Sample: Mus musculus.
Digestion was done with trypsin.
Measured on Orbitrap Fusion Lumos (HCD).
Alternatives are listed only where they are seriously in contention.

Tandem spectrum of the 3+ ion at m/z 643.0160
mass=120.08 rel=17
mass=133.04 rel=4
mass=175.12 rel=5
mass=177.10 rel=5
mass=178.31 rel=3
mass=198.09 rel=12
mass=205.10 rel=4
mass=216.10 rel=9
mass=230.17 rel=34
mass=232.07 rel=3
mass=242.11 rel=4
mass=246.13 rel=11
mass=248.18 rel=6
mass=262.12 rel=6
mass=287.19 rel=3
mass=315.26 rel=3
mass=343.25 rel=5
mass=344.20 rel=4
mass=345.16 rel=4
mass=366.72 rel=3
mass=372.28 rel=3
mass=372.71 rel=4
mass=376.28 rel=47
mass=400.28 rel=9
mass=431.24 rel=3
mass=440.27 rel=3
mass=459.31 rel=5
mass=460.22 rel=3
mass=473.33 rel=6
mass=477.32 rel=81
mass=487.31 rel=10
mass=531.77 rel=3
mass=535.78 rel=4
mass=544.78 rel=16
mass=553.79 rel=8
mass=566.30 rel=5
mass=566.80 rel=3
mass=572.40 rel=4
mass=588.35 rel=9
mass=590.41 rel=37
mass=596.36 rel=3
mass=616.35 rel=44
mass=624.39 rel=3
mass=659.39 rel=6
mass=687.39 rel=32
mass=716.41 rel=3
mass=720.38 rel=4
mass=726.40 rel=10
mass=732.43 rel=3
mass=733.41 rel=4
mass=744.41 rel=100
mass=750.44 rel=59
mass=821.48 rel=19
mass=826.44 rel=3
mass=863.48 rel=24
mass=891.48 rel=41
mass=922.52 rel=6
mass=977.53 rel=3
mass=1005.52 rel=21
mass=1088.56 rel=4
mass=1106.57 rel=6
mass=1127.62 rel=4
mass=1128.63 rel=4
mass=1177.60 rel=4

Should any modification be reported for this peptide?
Yes. Modification list: a TMT 6/10/11-plex tag on the N-terminus, carbamidomethylation on C11 and a TMT 6/10/11-plex tag on K14.

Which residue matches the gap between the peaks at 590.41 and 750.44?
A difference of 160.03 is observed; it matches cysteine (C) with carbamidomethylation, residue mass 160.03.

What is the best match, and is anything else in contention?
(+229.16)-GLSEAGFNTAC(+57.02)LTK(+229.16)
Posterior probability: 99%
Also possible: -

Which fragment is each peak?
imm. F 120.08
imm. C(cam) 133.04
int. GF-CO 177.10
int. NT-H2O 198.09
int. GF 205.10
int. NT 216.10
cleaved tag 230.17
int. AC(+57.02) 232.07
int. FN 262.12
b1 287.19
int. AC(+57.02)L 345.16
y4-H2O^2+ 366.72
a2 372.28
y1 376.28
b2 400.28
a3 459.31
y2 477.32
b3 487.31
y3-H2O 572.40
a4 588.35
y3 590.41
b4 616.35
a5 659.39
b5 687.39
a6 716.41
b6-H2O 726.40
y4-H2O 732.43
y4-NH3 733.41
b6 744.41
y4 750.44
y5 821.48
a7 863.48
b7 891.48
y6 922.52
a8 977.53
b8 1005.52
b9-H2O 1088.56
b9 1106.57
b10 1177.60

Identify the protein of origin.
Succinate dehydrogenase [ubiquinone] flavoprotein subunit, mitochondrial (Sdha, Q8K2B3), residues 79 to 92.